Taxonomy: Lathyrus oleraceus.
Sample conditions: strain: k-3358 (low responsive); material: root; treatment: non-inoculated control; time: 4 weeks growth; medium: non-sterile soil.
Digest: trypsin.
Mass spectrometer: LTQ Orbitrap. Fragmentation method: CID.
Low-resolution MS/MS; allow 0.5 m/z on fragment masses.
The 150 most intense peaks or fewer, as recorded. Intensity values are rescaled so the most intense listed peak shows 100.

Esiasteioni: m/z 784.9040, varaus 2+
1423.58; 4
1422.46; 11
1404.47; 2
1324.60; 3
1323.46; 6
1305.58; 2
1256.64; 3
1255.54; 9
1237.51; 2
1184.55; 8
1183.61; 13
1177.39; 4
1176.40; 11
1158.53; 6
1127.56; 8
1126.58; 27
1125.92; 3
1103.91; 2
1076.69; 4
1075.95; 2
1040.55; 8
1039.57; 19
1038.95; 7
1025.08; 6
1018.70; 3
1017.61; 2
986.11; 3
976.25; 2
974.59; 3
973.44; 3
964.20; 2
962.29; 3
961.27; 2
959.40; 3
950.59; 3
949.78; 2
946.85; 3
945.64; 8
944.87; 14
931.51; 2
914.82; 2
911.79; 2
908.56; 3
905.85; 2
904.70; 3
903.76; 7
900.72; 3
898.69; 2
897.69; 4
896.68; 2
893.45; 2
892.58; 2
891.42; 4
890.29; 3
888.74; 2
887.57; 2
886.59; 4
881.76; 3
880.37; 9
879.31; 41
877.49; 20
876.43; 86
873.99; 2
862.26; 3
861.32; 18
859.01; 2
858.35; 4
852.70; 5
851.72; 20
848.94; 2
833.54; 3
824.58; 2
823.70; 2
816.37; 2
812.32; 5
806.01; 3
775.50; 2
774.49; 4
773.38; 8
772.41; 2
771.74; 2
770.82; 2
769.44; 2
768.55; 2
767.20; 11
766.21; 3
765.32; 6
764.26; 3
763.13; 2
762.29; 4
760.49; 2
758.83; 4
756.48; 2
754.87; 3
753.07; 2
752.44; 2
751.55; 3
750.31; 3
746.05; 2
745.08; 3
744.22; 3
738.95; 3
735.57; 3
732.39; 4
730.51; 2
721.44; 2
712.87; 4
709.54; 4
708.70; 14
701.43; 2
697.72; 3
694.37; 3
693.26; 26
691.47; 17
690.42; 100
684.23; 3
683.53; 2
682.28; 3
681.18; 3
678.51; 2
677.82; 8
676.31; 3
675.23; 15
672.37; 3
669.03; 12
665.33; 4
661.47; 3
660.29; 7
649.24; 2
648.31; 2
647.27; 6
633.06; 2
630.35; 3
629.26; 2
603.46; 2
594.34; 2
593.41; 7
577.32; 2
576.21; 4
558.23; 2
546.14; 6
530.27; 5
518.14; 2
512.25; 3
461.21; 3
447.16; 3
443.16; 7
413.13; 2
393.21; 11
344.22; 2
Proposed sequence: VDVESYWPSLFVK
Match confidence: 99%
Alternatives: n/a
Modified residues: none; Formula: C76H109N15O21; Calculated monoisotopic mass: 1567.7922 Da; Share of listed intensity explained: 53%; Observed mass: 1567.793 Da; Order taken from the database: V1-D2, P8-L10, F11-K13
Ion assignments: 393.21 -> y_3 | 443.16 -> b_4 | 512.25 -> b_5-H2O | 530.27 -> b_5 | 669.03 -> y_11-H2O++ | 672.37 -> y_6-H2O | 675.23 -> b_6-H2O | 676.31 -> b_6-H2O M+1 | 677.82 -> y_11++ | 690.42 -> y_6 | 691.47 -> y_6 M+1 | 693.26 -> b_6 | 694.37 -> b_6 M+1 | 861.32 -> b_7-H2O | 862.26 -> b_7-H2O M+1 | 876.43 -> y_7 | 877.49 -> y_7 M+1 | 879.31 -> b_7 | 880.37 -> b_7 M+1 | 1039.57 -> y_8 | 1040.55 -> y_8 M+1 | 1126.58 -> y_9 | 1127.56 -> y_9 M+1 | 1158.53 -> b_10-H2O | 1176.40 -> b_10 | 1177.39 -> b_10 M+1 | 1255.54 -> y_10 | 1256.64 -> y_10 M+1 | 1305.58 -> b_11-H2O